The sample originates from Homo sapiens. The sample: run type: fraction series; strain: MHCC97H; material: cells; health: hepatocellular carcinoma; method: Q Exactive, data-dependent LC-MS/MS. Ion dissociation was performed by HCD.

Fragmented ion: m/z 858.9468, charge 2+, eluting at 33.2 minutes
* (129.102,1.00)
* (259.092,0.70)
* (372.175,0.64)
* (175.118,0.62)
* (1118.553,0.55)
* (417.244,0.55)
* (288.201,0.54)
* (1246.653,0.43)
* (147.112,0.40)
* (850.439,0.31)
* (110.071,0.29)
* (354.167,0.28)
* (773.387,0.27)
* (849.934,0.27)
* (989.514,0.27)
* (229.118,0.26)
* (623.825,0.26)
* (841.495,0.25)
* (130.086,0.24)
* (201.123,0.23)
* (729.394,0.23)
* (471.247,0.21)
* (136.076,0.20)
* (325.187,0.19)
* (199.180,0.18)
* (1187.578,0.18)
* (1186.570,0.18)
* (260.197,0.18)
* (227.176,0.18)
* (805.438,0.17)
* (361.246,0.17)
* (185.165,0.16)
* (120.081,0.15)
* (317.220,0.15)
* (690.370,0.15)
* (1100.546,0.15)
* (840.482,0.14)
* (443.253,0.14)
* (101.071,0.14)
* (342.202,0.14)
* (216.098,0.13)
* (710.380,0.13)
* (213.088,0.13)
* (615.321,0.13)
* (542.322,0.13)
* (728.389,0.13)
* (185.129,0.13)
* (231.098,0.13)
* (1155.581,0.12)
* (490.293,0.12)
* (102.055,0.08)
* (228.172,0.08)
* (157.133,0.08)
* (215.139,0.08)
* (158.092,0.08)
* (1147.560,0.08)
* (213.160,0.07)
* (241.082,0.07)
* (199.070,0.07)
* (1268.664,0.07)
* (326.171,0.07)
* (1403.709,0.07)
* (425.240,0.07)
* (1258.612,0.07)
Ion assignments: 102.06 a1, 129.10 y1-H2O, 130.09 y1-NH3, 147.11 y1, 157.13 internal-LA-CO, 185.13 internal-LA, 185.17 internal-LV-CO, 213.16 internal-LV, 215.14 internal-TL, 228.17 internal-VK, 231.10 a2, 241.08 b2-H2O, 259.09 b2, 260.20 y2, 342.20 internal-ELV, 354.17 b3-H2O, 361.25 y3, 372.18 b3, 443.25 a4, 471.25 b4, 490.29 y4, 615.32 y11-NH3++, 623.83 y11++, 690.37 y6, 710.38 b6-H2O, 728.39 b6, 849.93 parent-H2O++, 850.44 parent-NH3++, 989.51 y9, 1100.55 y10-H2O, 1118.55 y10, 1246.65 y11
Possible identities:
1. EELVKEEGLAEETLK - confident
Modified residues: none; Formula: C74H125N17O29; Monoisotopic mass: 1715.8829 Da; Share of listed intensity explained: 56%; Bond coverage: 10 of 14; Species: Homo sapiens; Residues the ladder does not order: E7-L9, A10-E11